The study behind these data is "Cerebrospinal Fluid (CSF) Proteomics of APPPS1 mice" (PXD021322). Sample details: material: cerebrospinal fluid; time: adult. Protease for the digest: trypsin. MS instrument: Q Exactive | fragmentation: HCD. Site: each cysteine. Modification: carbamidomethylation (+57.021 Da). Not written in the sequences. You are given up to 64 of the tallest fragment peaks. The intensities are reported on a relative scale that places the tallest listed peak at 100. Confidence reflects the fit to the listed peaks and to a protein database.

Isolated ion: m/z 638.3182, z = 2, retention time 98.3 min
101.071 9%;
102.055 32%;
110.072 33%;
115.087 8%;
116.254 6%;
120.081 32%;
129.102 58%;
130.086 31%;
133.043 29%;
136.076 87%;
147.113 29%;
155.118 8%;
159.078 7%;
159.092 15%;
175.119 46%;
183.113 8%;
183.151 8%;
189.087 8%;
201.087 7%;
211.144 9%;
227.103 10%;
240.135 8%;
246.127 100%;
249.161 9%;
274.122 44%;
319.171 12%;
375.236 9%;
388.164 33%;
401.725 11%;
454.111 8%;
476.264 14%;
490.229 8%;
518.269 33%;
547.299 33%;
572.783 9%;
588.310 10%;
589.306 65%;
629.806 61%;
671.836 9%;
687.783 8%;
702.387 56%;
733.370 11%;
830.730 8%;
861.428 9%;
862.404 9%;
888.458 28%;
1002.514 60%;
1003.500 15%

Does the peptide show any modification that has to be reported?
Negative.

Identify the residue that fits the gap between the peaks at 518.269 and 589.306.
The difference is 71.037, which corresponds to alanine (A), residue mass 71.037.

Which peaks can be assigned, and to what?
175.12 = y1 +R | 319.17 = y3 +GS | 518.27 = y5 +AQ | 589.31 = y6 +A | 702.39 = y7 +L | 888.46 = y8 +W | 1002.51 = y9 +N | 274.12 = b2 +CL | 388.16 = b3 +N | 133.04 = a1 | 246.13 = a2 | 629.81 = precursor-NH3++ | 101.07 = Imm-Q | 159.09 = Imm-W

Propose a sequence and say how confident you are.
CLNWLAAQGSR, probability 0.99

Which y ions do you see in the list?
y1, y3, y5, y6, y7, y8 and y9.

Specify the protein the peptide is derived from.
Phosphoinositide-3-kinase-interacting protein 1 (Pik3ip1, Q7TMJ8), residues 46 to 56.